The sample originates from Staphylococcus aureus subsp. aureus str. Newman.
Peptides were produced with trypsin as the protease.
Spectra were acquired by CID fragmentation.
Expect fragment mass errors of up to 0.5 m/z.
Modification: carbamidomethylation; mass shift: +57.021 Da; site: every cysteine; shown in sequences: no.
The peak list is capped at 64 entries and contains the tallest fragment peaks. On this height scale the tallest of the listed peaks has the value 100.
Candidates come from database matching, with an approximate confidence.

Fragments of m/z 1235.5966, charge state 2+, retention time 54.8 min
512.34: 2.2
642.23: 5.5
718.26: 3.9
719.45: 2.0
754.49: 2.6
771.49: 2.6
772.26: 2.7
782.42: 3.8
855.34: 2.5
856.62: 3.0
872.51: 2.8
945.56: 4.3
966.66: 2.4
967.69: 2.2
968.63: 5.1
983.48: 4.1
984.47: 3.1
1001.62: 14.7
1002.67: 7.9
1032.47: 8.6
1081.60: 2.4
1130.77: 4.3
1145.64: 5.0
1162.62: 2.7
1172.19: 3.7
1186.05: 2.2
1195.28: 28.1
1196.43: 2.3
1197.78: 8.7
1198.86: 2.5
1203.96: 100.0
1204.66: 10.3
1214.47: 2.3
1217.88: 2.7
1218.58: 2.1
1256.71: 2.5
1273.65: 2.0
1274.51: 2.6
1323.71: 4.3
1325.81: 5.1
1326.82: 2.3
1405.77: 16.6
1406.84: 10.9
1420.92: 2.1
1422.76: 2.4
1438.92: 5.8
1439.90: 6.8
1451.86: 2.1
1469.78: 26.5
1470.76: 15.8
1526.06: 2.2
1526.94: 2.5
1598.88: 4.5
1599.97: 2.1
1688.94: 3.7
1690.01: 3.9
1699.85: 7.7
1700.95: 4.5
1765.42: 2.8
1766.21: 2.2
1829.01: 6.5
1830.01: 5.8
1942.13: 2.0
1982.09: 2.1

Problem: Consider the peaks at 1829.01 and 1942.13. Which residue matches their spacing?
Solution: That is a gap of 113.12, so it matches leucine or isoleucine (L/I) (residue mass 113.08).

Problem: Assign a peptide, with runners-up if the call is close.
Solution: KNTQGIETEPVQLSYSM(+15.99)SAQDK [high, 99%]

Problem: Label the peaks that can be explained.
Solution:
m/z 512.34: b5-NH3
m/z 754.49: b7-NH3
m/z 771.49: b7
m/z 782.42: y7
m/z 872.51: b8
m/z 945.56: y8
m/z 1001.62: b9
m/z 1002.67: b9 isotope
m/z 1032.47: y9
m/z 1081.60: b10-NH3
m/z 1145.64: y10
m/z 1197.78: b11
m/z 1198.86: b11 isotope
m/z 1256.71: y11-NH3
m/z 1273.65: y11
m/z 1325.81: b12
m/z 1326.82: b12 isotope
m/z 1420.92: b13-H2O
m/z 1438.92: b13
m/z 1451.86: y13-H2O
m/z 1469.78: y13
m/z 1470.76: y13 isotope
m/z 1598.88: y14
m/z 1599.97: y14 isotope
m/z 1688.94: b15
m/z 1690.01: b15 isotope
m/z 1699.85: y15
m/z 1700.95: y15 isotope
m/z 1829.01: y16
m/z 1830.01: y16 isotope
m/z 1942.13: y17

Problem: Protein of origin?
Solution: Glucose-6-phosphate 1-dehydrogenase (zwf, A0A0H3KGM7), residues 395 to 416.

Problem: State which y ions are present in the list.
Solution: y7, y8, y9, y10, y11, y13, y14, y15, y16 and y17.

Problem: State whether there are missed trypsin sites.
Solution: Cleavage was missed after K1, for a total of 1.